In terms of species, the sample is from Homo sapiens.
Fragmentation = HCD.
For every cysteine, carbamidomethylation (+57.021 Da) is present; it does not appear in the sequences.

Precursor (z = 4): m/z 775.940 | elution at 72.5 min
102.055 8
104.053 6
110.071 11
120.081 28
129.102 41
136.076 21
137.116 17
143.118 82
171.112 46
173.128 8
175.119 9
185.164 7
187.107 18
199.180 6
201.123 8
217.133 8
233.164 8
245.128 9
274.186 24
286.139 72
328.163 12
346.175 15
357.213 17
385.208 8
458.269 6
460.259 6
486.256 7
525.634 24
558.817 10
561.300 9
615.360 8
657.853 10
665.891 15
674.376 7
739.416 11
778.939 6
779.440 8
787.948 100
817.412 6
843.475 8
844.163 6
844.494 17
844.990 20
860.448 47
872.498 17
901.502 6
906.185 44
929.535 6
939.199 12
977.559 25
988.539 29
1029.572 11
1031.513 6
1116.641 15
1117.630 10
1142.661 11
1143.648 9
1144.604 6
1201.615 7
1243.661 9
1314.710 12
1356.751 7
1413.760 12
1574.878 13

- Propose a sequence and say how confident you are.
  GLDVTSLRPFDLVIPFTIKKGEITGEVR
ID confidence: 0.99

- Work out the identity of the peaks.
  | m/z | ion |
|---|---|
| 175.119 | y1 +R |
| 274.186 | y2 +V |
| 460.259 | y4 +GE |
| 561.300 | y5 +T |
| 674.376 | y6 +I |
| 860.448 | y8 +GE |
| 988.539 | y9 +K |
| 1116.641 | y10 +K |
| 558.817 | y10 2+ |
| 615.360 | y11 2+ +I |
| 665.891 | y12 2+ +T |
| 739.416 | y13 2+ +F |
| 1574.878 | y14 +P |
| 787.948 | y14 2+ |
| 525.634 | y14 3+ |
| 844.494 | y15 2+ +I |
| 872.498 | y23 3+ |
| 906.185 | y24 3+ +T |
| 939.199 | y25 3+ +V |
| 977.559 | y26 3+ +D |
| 171.112 | b2 +GL |
| 286.139 | b3 +D |
| 385.208 | b4 +V |
| 486.256 | b5 +T |
| 1201.615 | b11 |
| 1314.710 | b12 +L |
| 657.853 | b12 2+ |
| 1413.760 | b13 +V |
| 778.939 | y14-H2O 2+ |
| 779.440 | y14-NH3 2+ |
| 143.118 | a2 |
| 357.213 | a4 |
| 173.128 | int(VT-CO) |
| 201.123 | int(VT) |
| 217.133 | int(PF-CO) |
| 245.128 | int(PF) |
| 328.163 | int(PFT-H2O) |
| 346.175 | int(PFT) |
| 458.269 | int(TSLR) |
| 102.055 | imm(E) |
| 120.081 | imm(F) |
| 844.990 | y15 2+ isotope |

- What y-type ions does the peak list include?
  y1, y2, y4, y5, y6, y8, y9, y10, y11, y12, y13, y14, y15, y23, y24, y25 and y26.